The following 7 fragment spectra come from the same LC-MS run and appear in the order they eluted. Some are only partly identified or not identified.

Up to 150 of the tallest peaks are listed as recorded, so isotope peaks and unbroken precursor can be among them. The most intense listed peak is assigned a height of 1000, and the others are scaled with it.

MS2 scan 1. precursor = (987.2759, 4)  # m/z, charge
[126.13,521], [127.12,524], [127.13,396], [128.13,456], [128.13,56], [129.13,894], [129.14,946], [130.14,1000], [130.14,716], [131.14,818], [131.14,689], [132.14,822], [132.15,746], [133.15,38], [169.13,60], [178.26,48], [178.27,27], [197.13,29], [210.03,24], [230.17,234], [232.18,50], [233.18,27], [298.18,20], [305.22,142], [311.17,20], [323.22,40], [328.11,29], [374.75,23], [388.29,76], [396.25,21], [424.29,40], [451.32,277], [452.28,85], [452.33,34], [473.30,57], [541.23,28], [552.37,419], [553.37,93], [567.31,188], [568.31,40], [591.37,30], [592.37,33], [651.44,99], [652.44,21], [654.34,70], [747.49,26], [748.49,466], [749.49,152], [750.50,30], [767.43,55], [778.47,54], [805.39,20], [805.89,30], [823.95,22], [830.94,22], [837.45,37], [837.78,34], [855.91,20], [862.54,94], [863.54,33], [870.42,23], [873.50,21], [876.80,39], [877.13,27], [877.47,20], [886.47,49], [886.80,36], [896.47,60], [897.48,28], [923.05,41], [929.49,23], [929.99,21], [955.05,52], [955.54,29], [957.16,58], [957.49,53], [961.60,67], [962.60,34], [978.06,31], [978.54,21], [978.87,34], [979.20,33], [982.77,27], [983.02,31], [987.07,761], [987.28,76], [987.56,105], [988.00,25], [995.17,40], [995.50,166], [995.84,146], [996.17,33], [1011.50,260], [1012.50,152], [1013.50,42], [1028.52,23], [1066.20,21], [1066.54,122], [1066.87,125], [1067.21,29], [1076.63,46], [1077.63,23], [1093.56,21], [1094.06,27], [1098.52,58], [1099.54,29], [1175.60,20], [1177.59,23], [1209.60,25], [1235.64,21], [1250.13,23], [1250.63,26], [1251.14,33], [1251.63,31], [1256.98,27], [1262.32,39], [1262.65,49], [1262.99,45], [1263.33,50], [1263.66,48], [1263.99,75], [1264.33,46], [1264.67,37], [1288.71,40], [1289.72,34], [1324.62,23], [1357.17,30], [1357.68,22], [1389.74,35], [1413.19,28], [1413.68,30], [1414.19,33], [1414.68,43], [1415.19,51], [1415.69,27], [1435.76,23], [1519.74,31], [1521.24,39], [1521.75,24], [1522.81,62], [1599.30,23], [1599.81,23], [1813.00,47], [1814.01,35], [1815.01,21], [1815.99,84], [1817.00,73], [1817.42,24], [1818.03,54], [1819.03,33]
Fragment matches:
reporter ion 126.13
reporter ion 127.12
reporter ion 127.13
reporter ion 128.13
reporter ion 128.13
reporter ion 129.13
reporter ion 129.14
reporter ion 130.14
reporter ion 130.14
reporter ion 131.14
reporter ion 131.14
reporter ion 132.14
reporter ion 132.15
reporter ion 133.15
int(PV-CO) 169.13
int(PV) 197.13
int(PVT) 298.18
intact tag 305.22
int(VNP) 311.17
int(PDD) 328.11
y4++ 374.75
a1+ 424.29
y1+ 451.32
b1+ 452.28
y1+ 13C 452.33
int(PDDVN) 541.23
y2+ 552.37
y2+ 13C 553.37
b2+ 567.31
b2+ 13C 568.31
y3+ 651.44
y3+ 13C 652.44
b3+ 654.34
y4+ 748.49
y4+ 13C 749.49
y4+ 13C2 750.50
b4+ 767.43
b11++ 805.39
b11++ 13C 805.89
y5+ 862.54
y5+ 13C 863.54
b17+++ 886.47
b17+++ 13C 886.80
b5+ 896.47
b5+ 13C 897.48
b19+++ 957.16
b19+++ 13C 957.49
y6+ 961.60
precursor-NH3++++ 982.77
precursor-NH3++++ 13C 983.02
b20+++ 995.50
b20+++ 13C 995.84
b20+++ 13C2 996.17
b6+ 1011.50
b6+ 13C 1012.50
b6+ 13C2 1013.50
b21+++ 1028.52
b22+++ 1066.54
b22+++ 13C 1066.87
b22+++ 13C2 1067.21
y7+ 1076.63
y7+ 13C 1077.63
b7+ 1098.52
b7+ 13C 1099.54
y9+ 1288.71
y9+ 13C 1289.72
b9+ 1324.62
b22++ 1599.30
b22++ 13C 1599.81
Candidates, best first:
1. (tmtpro)-FDSLEDSPEEREPLQ(deam)K(tmtpro)FPDDVNPVTK(tmtpro) at M+1, 0.75
2. (tmtpro)-FDSLEDSPEEREPLQK(tmtpro)FPDDVNPVTK(tmtpro) at M+2, 0.15
Protein's organism: Mus musculus

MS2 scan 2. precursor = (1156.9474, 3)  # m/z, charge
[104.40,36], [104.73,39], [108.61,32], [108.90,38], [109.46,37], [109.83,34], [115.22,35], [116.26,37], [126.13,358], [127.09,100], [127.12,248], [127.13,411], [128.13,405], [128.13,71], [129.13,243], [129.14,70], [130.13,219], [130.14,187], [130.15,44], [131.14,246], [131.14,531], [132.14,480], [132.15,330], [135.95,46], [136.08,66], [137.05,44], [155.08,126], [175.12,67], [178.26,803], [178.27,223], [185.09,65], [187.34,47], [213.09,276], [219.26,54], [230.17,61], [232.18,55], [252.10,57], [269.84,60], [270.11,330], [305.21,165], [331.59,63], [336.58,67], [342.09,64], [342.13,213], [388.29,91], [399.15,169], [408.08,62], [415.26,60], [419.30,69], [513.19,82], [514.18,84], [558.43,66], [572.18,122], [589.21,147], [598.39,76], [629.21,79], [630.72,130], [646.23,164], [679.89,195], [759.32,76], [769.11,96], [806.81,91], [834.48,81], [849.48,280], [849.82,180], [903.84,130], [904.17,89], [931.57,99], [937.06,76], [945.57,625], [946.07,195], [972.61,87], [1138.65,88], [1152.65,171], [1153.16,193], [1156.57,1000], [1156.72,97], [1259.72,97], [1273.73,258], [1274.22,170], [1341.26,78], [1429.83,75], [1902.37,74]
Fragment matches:
reporter ion 126.13
reporter ion 127.12
reporter ion 127.13
reporter ion 128.13
reporter ion 128.13
reporter ion 129.13
reporter ion 129.14
reporter ion 130.13
reporter ion 130.14
reporter ion 130.15
reporter ion 131.14
reporter ion 131.14
reporter ion 132.14
reporter ion 132.15
imm Y 136.08
int(GPD) 270.11
intact tag 305.21
int(PDE) 342.13
int(GPDE) 399.15
y5-NH3+ 572.18
y5+ 589.21
y6-NH3+ 629.21
y6+ 646.23
b9++ 679.89
y7+ 759.32
b11-NH3++ 937.06
b11++ 945.57
b11++ 13C 946.07
b6+ 972.61
b15++ 1152.65
b15++ 13C 1153.16
b17++ 1273.73
Candidates, best first:
1. (tmtpro)-RTPSLLEQEVK(tmtpro)PSTELEYLGPDEND at M+1, 0.90
Bonds covered: 8 of 24
Protein's organism: Mus musculus

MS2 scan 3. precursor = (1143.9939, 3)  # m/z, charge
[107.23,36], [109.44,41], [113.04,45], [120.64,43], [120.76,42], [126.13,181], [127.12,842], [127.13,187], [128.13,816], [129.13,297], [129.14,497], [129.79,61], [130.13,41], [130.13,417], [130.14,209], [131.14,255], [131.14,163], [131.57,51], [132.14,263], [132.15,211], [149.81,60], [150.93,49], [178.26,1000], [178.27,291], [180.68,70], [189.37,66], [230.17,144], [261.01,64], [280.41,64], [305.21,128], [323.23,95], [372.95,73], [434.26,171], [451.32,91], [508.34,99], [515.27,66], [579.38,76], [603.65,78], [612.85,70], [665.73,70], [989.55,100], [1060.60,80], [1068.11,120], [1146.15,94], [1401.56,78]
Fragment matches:
reporter ion 126.13
reporter ion 127.12
reporter ion 127.13
reporter ion 128.13
reporter ion 129.13
reporter ion 129.14
reporter ion 130.13
reporter ion 130.13
reporter ion 130.14
reporter ion 131.14
reporter ion 131.14
reporter ion 132.14
reporter ion 132.15
intact tag 305.21
b1+ 434.26
y1+ 451.32
y2+ 508.34
y3+ 579.38
b7+ 989.55
b8+ 1060.60
b15++ 1068.11
b17++ 1146.15
Candidates, best first:
1. (tmtpro)-ELTGLGNALK(tmtpro)NPFGNVGLLM(ox)GEAGK(tmtpro) at M+1, 0.85
2. something unlisted, 0.15
Bonds covered: 8 of 24
Protein's organism: Mus musculus

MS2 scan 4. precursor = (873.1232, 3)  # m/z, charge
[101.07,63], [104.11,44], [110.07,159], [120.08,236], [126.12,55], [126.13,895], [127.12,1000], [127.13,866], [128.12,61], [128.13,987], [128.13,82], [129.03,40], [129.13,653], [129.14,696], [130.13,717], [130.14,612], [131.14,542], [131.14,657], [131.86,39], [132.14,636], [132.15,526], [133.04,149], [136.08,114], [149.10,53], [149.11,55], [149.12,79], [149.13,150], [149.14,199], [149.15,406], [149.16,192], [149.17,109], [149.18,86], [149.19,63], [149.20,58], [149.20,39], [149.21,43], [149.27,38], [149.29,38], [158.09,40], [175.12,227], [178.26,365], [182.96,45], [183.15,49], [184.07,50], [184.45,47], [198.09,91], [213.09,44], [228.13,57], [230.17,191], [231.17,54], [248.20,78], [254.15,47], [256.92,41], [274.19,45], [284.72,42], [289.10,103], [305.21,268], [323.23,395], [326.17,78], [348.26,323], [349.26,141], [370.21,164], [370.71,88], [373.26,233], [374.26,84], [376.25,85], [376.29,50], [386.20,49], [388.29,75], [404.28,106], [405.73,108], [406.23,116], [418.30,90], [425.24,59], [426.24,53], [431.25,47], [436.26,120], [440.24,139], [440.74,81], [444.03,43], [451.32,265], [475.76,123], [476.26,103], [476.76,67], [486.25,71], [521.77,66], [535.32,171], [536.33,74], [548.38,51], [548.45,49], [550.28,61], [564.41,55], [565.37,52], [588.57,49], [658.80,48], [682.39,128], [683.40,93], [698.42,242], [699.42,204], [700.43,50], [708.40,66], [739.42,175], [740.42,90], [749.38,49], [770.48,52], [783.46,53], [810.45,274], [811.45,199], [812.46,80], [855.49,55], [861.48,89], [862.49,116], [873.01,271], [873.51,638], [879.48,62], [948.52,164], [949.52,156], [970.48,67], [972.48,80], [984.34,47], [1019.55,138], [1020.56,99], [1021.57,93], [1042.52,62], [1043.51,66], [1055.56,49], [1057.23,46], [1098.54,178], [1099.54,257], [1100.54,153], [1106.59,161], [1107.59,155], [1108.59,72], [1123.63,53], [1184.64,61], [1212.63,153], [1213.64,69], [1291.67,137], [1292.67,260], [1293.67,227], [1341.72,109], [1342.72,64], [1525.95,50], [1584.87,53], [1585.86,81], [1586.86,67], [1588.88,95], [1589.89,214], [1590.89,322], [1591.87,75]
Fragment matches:
imm F 120.08
reporter ion 126.12
reporter ion 126.13
reporter ion 127.12
reporter ion 127.13
reporter ion 128.12
reporter ion 128.13
reporter ion 128.13
reporter ion 129.13
reporter ion 129.14
reporter ion 130.13
reporter ion 130.14
reporter ion 131.14
reporter ion 131.14
reporter ion 132.14
reporter ion 132.15
imm C(cam) 133.04
imm Y 136.08
y1-NH3+ 158.09
y1+ 175.12
y2+ 274.19
int(GAC(cam)) 289.10
intact tag 305.21
int(PLD) 326.17
y3+ 373.26
y3+ 13C 374.26
int(PLDV) 425.24
y7++ 431.25
b1+ 436.26
b2+ 535.32
b2+ 13C 536.33
b3+ 682.39
b3+ 13C 683.40
y6+ 698.42
y6+ 13C 699.42
b4+ 739.42
b4+ 13C 740.42
b5+ 810.45
b5+ 13C 811.45
b5+ 13C2 812.46
y7+ 861.48
y7+ 13C 862.49
y8+ 948.52
y8+ 13C 949.52
b6+ 970.48
y9+ 1019.55
y9+ 13C 1020.56
y9+ 13C2 1021.57
b8+ 1098.54
b8+ 13C 1099.54
b8+ 13C2 1100.54
y10+ 1106.59
y10+ 13C 1107.59
y10+ 13C2 1108.59
Candidates, best first:
1. (tmtpro)-MVFGAC(cam)AGLIGQ(deam)SASYPLDVVR at M+1, 0.75
2. (tmtpro)-MVFGAC(cam)AGLIGQSASYPLDVVR at M+2, 0.15
Protein's organism: Mus musculus

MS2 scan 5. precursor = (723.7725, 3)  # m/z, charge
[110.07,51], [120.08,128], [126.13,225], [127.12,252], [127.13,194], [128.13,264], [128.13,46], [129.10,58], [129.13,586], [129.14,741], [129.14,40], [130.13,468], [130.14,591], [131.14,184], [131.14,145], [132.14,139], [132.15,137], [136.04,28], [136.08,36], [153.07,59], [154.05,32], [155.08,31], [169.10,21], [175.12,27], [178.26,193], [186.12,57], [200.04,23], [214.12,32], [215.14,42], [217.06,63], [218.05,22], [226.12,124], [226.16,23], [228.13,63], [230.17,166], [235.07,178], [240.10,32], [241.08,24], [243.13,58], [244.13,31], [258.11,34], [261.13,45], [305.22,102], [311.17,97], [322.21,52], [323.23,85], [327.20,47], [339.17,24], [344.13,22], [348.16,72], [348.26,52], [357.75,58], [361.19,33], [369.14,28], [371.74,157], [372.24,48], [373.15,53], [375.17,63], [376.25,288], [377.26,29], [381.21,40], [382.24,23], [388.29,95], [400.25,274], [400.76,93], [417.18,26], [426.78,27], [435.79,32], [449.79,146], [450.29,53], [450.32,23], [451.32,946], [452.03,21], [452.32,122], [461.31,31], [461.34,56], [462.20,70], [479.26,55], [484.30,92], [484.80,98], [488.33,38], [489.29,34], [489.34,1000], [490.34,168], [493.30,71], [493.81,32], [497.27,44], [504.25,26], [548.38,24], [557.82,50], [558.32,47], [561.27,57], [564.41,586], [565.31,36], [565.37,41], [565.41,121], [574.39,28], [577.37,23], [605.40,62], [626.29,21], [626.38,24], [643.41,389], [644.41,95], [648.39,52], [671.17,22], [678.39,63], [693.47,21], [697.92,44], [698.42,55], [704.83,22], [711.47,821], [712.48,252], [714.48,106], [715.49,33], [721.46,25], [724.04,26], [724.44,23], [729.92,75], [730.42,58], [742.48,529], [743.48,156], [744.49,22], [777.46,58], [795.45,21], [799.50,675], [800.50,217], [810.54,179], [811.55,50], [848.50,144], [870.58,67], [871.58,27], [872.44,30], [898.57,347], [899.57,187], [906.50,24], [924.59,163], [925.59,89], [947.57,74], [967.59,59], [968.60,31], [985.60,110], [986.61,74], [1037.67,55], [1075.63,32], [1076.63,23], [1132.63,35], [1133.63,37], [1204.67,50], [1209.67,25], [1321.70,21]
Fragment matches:
imm F 120.08
reporter ion 126.13
reporter ion 127.12
reporter ion 127.13
reporter ion 128.13
reporter ion 128.13
reporter ion 129.13
reporter ion 129.14
reporter ion 129.14
reporter ion 130.13
reporter ion 130.14
reporter ion 131.14
reporter ion 131.14
reporter ion 132.14
reporter ion 132.15
int(PG) 155.08
int(NV-CO) 186.12
int(NV) 214.12
int(SM(ox)-H2O) 217.06
int(GVS-H2O) 226.12
int(LN) 228.13
int(SM(ox)) 235.07
int(GVS) 244.13
int(M(ox)L) 261.13
intact tag 305.22
int(PGVG) 311.17
int(LNV) 327.20
int(SM(ox)L) 348.16
a1+ 348.26
int(NVF) 361.19
int(M(ox)LN) 375.17
b1+ 376.25
b1+ 13C 377.26
y1+ 451.32
y1+ 13C 452.32
a2+ 461.34
int(SM(ox)LN) 462.20
b2+ 489.34
b2+ 13C 490.34
int(PGVGVS) 497.27
y2+ 564.41
y2+ 13C 565.41
b4+ 643.41
b4+ 13C 644.41
y3-H2O+ 693.47
y3+ 711.47
y3+ 13C 712.48
a5+ 714.48
a5+ 13C 715.49
b5+ 742.48
b5+ 13C 743.48
b5+ 13C2 744.49
b6+ 799.50
b6+ 13C 800.50
y4+ 810.54
y4+ 13C 811.55
a7+ 870.58
a7+ 13C 871.58
b7+ 898.57
b7+ 13C 899.57
y5+ 924.59
y5+ 13C 925.59
b8-H2O+ 967.59
b8-H2O+ 13C 968.60
b8+ 985.60
b8+ 13C 986.61
y6+ 1037.67
b9+ 1132.63
b9+ 13C 1133.63
Candidates, best first:
1. (tmtpro)-ALPGVGVSM(ox)LNVFLK(tmtpro), 0.99
Precursor mass error: +3.2 ppm
Bonds covered: 13 of 14
Protein's organism: Mus musculus

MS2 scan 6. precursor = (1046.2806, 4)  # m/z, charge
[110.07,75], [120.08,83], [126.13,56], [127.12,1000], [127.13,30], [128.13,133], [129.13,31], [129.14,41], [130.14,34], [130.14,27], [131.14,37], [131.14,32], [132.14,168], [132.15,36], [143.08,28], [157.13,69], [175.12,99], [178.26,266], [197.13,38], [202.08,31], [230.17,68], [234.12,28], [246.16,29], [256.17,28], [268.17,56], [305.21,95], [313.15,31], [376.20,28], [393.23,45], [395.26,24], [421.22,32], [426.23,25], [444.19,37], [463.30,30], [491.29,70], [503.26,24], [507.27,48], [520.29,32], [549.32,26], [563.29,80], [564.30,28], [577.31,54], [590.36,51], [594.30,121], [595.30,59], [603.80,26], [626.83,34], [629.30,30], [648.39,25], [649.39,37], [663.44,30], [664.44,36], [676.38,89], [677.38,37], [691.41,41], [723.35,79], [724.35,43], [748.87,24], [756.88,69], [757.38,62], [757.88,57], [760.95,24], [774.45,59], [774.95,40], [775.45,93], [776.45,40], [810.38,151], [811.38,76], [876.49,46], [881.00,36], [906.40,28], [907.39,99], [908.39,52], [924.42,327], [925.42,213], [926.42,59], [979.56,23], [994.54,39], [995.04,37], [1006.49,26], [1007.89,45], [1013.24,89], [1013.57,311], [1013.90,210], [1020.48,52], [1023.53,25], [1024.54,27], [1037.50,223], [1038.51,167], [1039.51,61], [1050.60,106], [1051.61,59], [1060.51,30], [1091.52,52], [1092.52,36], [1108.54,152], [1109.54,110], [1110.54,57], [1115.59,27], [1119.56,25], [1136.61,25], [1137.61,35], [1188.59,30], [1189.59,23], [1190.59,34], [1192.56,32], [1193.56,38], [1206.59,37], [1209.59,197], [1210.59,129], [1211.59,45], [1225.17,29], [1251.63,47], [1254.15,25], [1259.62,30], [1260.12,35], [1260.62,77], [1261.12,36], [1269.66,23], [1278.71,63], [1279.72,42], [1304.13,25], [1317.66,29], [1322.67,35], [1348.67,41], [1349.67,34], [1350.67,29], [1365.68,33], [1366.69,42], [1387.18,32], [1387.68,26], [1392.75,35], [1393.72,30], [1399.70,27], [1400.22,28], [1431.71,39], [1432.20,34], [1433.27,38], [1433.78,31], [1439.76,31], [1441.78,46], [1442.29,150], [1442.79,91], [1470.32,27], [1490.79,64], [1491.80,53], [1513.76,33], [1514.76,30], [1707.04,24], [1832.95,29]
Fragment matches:
imm H 110.07
imm F 120.08
reporter ion 126.13
reporter ion 127.12
reporter ion 127.13
reporter ion 128.13
reporter ion 129.13
reporter ion 129.14
reporter ion 130.14
reporter ion 130.14
reporter ion 131.14
reporter ion 131.14
reporter ion 132.14
reporter ion 132.15
b2+ 143.08
y1+ 175.12
int(NS) 202.08
y2+ 246.16
b3+ 256.17
int(PTN) 313.15
y3-NH3+ 376.20
y3+ 393.23
int(PSHV) 421.22
int(PTNL) 426.23
int(PMSQ) 444.19
b10-H2O++ 503.26
y4+ 507.27
int(PSHVV) 520.29
a6+ 549.32
int(PTNLH) 563.29
int(PTNLH) 13C 564.30
b6+ 577.31
y5+ 594.30
y5+ 13C 595.30
a7+ 648.39
b7+ 676.38
b7+ 13C 677.38
y6+ 723.35
y6+ 13C 724.35
b14++ 756.88
b14++ 13C 757.38
b14++ 13C2 757.88
b8+ 775.45
b8+ 13C 776.45
y7+ 810.38
y7+ 13C 811.38
b9+ 876.49
y8-H2O+ 906.40
y8-NH3+ 907.39
y8-NH3+ 13C 908.39
y8+ 924.42
y8+ 13C 925.42
y8+ 13C2 926.42
y9-NH3+ 1020.48
b10+ 1023.53
b10+ 13C 1024.54
y9+ 1037.50
y9+ 13C 1038.51
y9+ 13C2 1039.51
y10-NH3+ 1091.52
y10-NH3+ 13C 1092.52
y10+ 1108.54
y10+ 13C 1109.54
y10+ 13C2 1110.54
b11+ 1136.61
b11+ 13C 1137.61
y11-NH3+ 1192.56
y11-NH3+ 13C 1193.56
y11+ 1209.59
y11+ 13C 1210.59
y11+ 13C2 1211.59
b12+ 1251.63
b23++ 1259.62
b23++ 13C 1260.12
b23++ 13C2 1260.62
b23++ 13C3 1261.12
y12+ 1322.67
b13-NH3+ 1348.67
b13-NH3+ 13C 1349.67
b13-NH3+ 13C2 1350.67
b13+ 1365.68
b13+ 13C 1366.69
y13+ 1393.72
Candidates, best first:
1. AALPSHVVTM(ox)LDNFPTNLHPMSQLSAAITALNSESNFAR, 0.99
Precursor mass error: +6.2 ppm
Bonds covered: 25 of 38
Protein's organism: Mus musculus

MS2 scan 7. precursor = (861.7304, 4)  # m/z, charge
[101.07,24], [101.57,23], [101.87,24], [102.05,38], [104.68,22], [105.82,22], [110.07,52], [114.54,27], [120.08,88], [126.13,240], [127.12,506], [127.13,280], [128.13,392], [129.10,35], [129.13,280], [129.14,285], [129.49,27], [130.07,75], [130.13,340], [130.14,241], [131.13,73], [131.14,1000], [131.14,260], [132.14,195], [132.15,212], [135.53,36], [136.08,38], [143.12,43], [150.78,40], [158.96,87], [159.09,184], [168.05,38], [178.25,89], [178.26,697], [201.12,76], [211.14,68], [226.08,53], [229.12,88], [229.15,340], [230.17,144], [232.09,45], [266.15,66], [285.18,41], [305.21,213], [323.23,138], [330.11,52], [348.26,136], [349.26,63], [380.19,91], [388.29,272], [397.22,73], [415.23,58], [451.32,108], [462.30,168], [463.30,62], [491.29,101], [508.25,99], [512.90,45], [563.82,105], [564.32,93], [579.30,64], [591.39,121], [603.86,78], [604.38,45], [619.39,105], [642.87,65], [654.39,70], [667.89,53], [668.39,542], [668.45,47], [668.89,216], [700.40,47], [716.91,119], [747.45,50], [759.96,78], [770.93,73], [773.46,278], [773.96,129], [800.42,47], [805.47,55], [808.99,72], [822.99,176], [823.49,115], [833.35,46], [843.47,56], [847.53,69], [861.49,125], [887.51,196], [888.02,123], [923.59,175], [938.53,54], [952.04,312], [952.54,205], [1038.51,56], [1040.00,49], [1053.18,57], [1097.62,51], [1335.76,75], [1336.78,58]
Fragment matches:
imm Q 101.07
imm E 102.05
reporter ion 126.13
reporter ion 127.12
reporter ion 127.13
reporter ion 128.13
reporter ion 129.13
reporter ion 129.14
reporter ion 130.13
reporter ion 130.14
reporter ion 131.13
reporter ion 131.14
reporter ion 131.14
reporter ion 132.14
reporter ion 132.15
imm W 159.09
y2-H2O+ 211.14
y2+ 229.15
int(PPA) 266.15
intact tag 305.21
y3+ 415.23
b2++ 462.30
b1+ 491.29
b4++ 603.86
b5++ 668.39
b5++ 13C 668.89
b6++ 716.91
int(QWK(tmtpro)) 747.45
b7++ 773.46
b7++ 13C 773.96
int(WK(tmtpro)W) 805.47
b8++ 822.99
b8++ 13C 823.49
y4+ 847.53
b9++ 887.51
b9++ 13C 888.02
b2+ 923.59
b10++ 952.04
b10++ 13C 952.54
b5+ 1335.76
Candidates, best first:
1. (tmtpro)-WK(tmtpro)PWEPLVEEPPAN(deam)QWK(tmtpro)WPI, 0.45
2. (tmtpro)-WK(tmtpro)PWEPLVEEPPANQWK(tmtpro)WPI at M+1, 0.30
3. (tmtpro)-WK(tmtpro)PWEPLVEEPPANQ(deam)WK(tmtpro)WPI, 0.10
Protein's organism: Mus musculus

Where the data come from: Source organism: Mus musculus. The sample: material: heart. Protease used: trypsin. Acquired on Orbitrap Fusion Lumos with HCD.